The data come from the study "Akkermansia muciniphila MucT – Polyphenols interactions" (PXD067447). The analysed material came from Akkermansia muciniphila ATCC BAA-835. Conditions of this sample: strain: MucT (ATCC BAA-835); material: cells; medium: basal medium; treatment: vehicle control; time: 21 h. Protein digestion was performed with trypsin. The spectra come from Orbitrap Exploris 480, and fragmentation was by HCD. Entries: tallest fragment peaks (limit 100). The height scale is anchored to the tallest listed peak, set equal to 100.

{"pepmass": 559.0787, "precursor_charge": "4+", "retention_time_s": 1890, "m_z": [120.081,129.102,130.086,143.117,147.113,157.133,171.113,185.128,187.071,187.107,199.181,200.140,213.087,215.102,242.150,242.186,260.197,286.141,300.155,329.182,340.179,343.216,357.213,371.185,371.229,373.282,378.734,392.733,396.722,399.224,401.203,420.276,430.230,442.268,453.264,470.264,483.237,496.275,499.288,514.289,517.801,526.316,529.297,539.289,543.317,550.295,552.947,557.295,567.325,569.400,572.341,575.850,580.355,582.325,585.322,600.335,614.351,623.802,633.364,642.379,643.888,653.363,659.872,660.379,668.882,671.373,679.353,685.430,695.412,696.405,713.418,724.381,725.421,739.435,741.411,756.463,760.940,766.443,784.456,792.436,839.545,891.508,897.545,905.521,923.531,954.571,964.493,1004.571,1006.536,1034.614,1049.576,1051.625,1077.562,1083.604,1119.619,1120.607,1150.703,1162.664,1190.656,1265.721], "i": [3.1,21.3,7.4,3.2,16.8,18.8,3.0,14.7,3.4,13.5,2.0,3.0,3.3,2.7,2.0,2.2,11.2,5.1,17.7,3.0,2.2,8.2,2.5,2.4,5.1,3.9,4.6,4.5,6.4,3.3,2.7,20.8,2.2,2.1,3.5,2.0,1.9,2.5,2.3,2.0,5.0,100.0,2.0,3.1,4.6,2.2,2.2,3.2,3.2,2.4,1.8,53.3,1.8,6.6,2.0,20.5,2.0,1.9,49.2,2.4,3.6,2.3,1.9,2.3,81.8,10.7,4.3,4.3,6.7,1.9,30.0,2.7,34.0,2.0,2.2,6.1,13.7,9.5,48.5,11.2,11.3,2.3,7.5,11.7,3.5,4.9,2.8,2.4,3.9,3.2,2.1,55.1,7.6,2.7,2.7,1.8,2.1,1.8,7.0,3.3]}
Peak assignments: y(1) +K at 147.113 | y(2) +L at 260.197 | y(3) +L at 373.282 | y(5) +PV at 569.400 | y(7) +NR at 839.545 | y(7)(2+) at 420.276 | y(8) +D at 954.571 | y(9) +P at 1051.625 | y(9)(2+) at 526.316 | y(10) +V at 1150.703 | y(10)(2+) at 575.850 | y(11) +D at 1265.721 | y(11)(2+) at 633.364 | y(12)(2+) +A at 668.882 | y(13)(2+) +L at 725.421 | y(14)(2+) +A at 760.940 | b(2) +AK at 200.140 | b(3) +E at 329.182 | b(4) +T at 430.230 | b(5) +L at 543.317 | b(6) +G at 600.335 | b(7) +L at 713.418 | b(7)(2+) at 357.213 | b(8) +A at 784.456 | b(8)(2+) at 392.733 | b(9) +L at 897.545 | b(11) +AD at 1083.604 | b(20)(3+) at 696.405 | y(1)-H2O at 129.102 | y(1)-NH3 at 130.086 | y(2)-H2O at 242.186 | y(9)-NH3(2+) at 517.801 | y(12)-H2O(2+) at 659.872 | b(6)-H2O at 582.325 | b(7)-H2O at 695.412 | b(8)-H2O at 766.443 | a(6) at 572.341 | a(8) at 756.463 | LG-CO internal at 143.117 | LA-CO internal at 157.133 | LG internal at 171.113 | LA internal at 185.128 | AD internal at 187.071 | DV-CO internal at 187.107 | PD internal at 213.087 | DV internal at 215.102 | GLA internal at 242.150 | ADV internal at 286.141 | LAD internal at 300.155 | LADV internal at 399.224 | ETLG internal at 401.203 | PDNRPV internal at 679.353 | y(12)-H2O(2+)+i at 660.379
ID: AKETLGLALADVPDNRPVLLK 99%
PTMs: none; Chemical formula: C100H173N27O30; Precursor mass error: +0.7 ppm; Cleavages seen: 17 of 20; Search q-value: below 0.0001; Neutral mass: 2232.286 Da